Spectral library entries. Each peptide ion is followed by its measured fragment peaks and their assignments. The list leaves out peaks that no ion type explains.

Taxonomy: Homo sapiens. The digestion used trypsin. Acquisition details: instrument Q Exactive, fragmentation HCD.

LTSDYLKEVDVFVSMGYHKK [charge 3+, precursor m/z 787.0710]
187.144 261 a2
197.128 128 b2-H2O
215.138 232 b2
266.161 375 internal HK
275.207 116 y2
301.129 87 internal YH
304.112 109 internal TSD
358.150 139 internal GYH
366.128 205 internal SDY
412.266 287 y3
417.198 84 b4
425.714 85 y7^2
479.213 84 internal SDYL
486.244 103 internal GYHK
552.266 89 a5
575.330 83 y4
580.260 116 b5
632.350 412 y5
693.347 95 b6
763.392 304 y6
832.411 90 y7-H2O
850.422 999 y7
932.474 149 b8-H2O
949.493 423 y8
950.474 533 b8
1096.560 324 y9
1164.575 459 b10
1195.625 89 y10
1263.636 214 b11
1310.651 111 y11
1311.655 138 y11 13C
1410.699 144 b12
1538.754 126 y13
Conf.: almost certain, 99%

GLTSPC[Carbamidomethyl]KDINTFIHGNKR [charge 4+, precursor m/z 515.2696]
143.118 659 a2
161.092 134 internal TS-CO
171.076 122 internal TS-H2O
171.112 198 b2
175.119 416 y1
189.087 75 internal TS
230.095 136 internal PC[Carbamidomethyl]-CO
254.149 76 b3-H2O
258.089 177 internal PC[Carbamidomethyl]
306.172 314 y5^2
341.183 77 b4-H2O
362.714 62 y6^2
386.185 85 internal PC[Carbamidomethyl]K
404.160 69 internal C[Carbamidomethyl]KD
436.250 60 y7^2
457.253 91 y4-NH3
474.278 669 y4
486.774 69 y8^2
501.213 117 internal PC[Carbamidomethyl]KD
543.792 113 y9^2
567.301 86 y14^3
594.313 65 y5-NH3
600.340 84 y10^2
611.336 999 y5
657.851 102 y11^2
658.347 107 y11^2 13C
721.893 157 y12^2
724.420 437 y6
801.912 112 y13^2
850.434 99 y14^2
871.488 200 y7
972.544 141 y8
1086.575 147 y9
1314.698 66 y11
Conf.: almost certain, 99%

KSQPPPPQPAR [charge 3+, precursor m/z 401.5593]
84.045 201 imm. Q-NH3
84.081 375 imm. K-NH3
101.072 65 imm. Q
112.087 59 imm. R-NH3
158.091 64 y1-NH3
169.096 76 internal PA
175.119 819 y1
195.113 125 internal PP
198.123 46 b2-H2O
216.098 58 internal SQ
226.118 262 internal QP
229.128 48 y2-NH3
246.155 45 y2
269.651 252 b5^2
318.181 66 b6^2
323.171 81 internal QPP
326.182 296 b3-H2O
343.208 958 y3
344.191 436 b3
423.235 185 b4-H2O
424.220 45 b4-NH3
441.244 999 b4
454.238 128 y4-NH3
538.301 302 b5
568.320 879 y5
665.370 170 y6
Conf.: almost certain, 99%